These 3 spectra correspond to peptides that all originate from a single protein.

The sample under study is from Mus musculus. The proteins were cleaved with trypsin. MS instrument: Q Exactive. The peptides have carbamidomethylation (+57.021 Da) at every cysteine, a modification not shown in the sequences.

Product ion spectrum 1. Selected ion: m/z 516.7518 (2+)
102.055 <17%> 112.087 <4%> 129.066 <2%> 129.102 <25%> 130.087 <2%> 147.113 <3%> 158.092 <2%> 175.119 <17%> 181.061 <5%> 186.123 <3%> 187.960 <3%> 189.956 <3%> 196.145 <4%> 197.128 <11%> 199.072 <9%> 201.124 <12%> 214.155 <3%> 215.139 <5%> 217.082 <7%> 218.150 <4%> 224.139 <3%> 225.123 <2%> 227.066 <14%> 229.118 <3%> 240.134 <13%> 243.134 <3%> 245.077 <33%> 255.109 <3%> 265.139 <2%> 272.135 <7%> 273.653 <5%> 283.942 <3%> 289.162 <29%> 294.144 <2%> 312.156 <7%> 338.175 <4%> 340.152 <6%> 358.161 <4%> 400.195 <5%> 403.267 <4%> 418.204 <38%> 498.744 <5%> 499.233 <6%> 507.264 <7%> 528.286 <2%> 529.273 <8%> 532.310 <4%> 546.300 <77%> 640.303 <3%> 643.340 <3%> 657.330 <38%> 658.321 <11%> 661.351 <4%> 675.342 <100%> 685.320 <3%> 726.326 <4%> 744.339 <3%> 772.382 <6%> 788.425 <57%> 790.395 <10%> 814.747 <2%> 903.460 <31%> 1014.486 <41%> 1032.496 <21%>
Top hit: EDIEKENR
Probability: 99%
Other contenders: none found
Peak identities: 175.119 y1 +R | 289.162 y2 +N | 418.204 y3 +E | 546.300 y4 +K | 273.653 y4^2 | 675.342 y5 +E | 338.175 y5^2 | 788.425 y6 +I | 903.460 y7 +D | 245.077 b2 +ED | 358.161 b3 +I | 744.339 b6 +EKE | 158.092 y1-17 | 272.135 y2-17 | 400.195 y3-18 | 528.286 y4-18 | 529.273 y4-17 | 265.139 y4-17^2 | 657.330 y5-18 | 658.321 y5-17 | 227.066 b2-18 | 340.152 b3-18 | 726.326 b6-18 | 102.055 a1 | 217.082 a2 | 1032.496 precursor | 201.124 DI-28 internal | 215.139 IE-28 internal | 225.123 IE-18 internal | 229.118 DI internal | 243.134 IE internal | 112.087 immonium R-17

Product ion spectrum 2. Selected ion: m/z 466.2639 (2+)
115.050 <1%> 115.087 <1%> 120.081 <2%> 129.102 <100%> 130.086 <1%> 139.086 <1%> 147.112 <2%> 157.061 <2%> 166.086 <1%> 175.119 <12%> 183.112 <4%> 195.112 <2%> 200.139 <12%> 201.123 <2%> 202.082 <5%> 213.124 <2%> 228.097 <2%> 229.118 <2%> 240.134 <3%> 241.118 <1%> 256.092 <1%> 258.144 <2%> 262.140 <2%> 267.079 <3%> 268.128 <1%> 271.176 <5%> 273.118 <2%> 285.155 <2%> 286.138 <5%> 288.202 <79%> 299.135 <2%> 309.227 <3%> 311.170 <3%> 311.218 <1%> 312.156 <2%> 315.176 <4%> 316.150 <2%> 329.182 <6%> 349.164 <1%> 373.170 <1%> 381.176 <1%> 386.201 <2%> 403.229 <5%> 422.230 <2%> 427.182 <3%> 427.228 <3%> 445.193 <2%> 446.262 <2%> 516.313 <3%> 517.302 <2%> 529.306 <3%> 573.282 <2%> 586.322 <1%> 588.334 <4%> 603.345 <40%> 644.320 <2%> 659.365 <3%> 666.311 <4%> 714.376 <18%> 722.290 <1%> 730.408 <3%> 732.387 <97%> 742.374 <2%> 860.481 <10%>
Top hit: AKESLDLR
Probability: 99%
Other contenders: none found
Peak identities: 175.119 y1 +R | 288.202 y2 +L | 403.229 y3 +D | 516.313 y4 +L | 603.345 y5 +S | 732.387 y6 +E | 860.481 y7 +K | 200.139 b2 +AK | 329.182 b3 +E | 644.320 b6 +SLD | 271.176 y2-17 | 386.201 y3-17 | 586.322 y5-17 | 714.376 y6-18 | 422.230 y7-17^2 | 183.112 b2-17 | 311.170 b3-18 | 312.156 b3-17 | 201.123 SL internal | 229.118 LD internal | 240.134 KE-18 internal | 258.144 KE internal | 316.150 SLD internal | 445.193 ESLD internal

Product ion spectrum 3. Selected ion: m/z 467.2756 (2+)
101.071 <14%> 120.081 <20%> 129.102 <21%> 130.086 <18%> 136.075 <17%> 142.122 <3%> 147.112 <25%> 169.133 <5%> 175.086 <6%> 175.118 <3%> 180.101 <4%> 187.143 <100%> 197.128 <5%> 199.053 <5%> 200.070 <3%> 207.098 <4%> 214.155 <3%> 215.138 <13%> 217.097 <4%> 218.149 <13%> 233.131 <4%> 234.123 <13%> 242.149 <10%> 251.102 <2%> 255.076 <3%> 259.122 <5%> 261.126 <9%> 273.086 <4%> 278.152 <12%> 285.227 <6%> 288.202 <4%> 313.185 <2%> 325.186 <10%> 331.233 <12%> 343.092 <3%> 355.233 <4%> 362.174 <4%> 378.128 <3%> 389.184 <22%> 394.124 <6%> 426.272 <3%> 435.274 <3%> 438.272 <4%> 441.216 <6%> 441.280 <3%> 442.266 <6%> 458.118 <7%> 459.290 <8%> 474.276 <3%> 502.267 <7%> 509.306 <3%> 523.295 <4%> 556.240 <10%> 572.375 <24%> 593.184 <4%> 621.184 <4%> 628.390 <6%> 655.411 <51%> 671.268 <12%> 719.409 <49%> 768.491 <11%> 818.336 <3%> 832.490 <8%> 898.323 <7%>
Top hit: TLM[Oxidation]LQIAK
Probability: 99%
Other contenders: none found
Peak identities: 147.112 y1 +K | 218.149 y2 +A | 331.233 y3 +I | 459.290 y4 +Q | 572.375 y5 +L | 719.409 y6 +M[Oxidation] | 832.490 y7 +L | 215.138 b2 +TL | 362.174 b3 +M[Oxidation] | 129.102 y1-18 | 130.086 y1-17 | 441.280 y4-18 | 442.266 y4-17 | 655.411 y6-64 | 768.491 y7-64 | 197.128 b2-18 | 187.143 a2 | 435.274 precursor-64^2 | 214.155 LQ-28 internal | 233.131 LM[Oxidation]-28 internal | 242.149 LQ internal | 261.126 LM[Oxidation] internal | 313.185 QIA internal | 355.233 LQI internal | 389.184 M[Oxidation]LQ internal | 426.272 LQIA internal | 502.267 LM[Oxidation]LQ internal | 101.071 immonium Q
Apparently also in the isolation window: NFDDYMK [z=2] - 278.152 y2 | 441.216 y3 | 556.240 y4 | 671.268 y5 | 818.336 y6

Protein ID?
Troponin I, cardiac muscle (Tnni3, P48787).

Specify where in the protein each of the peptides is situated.
TLMLQIAK (52-59), AKESLDLR (164-171), EDIEKENR (180-187).

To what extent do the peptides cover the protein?
24 of the 211 residues, or 11%.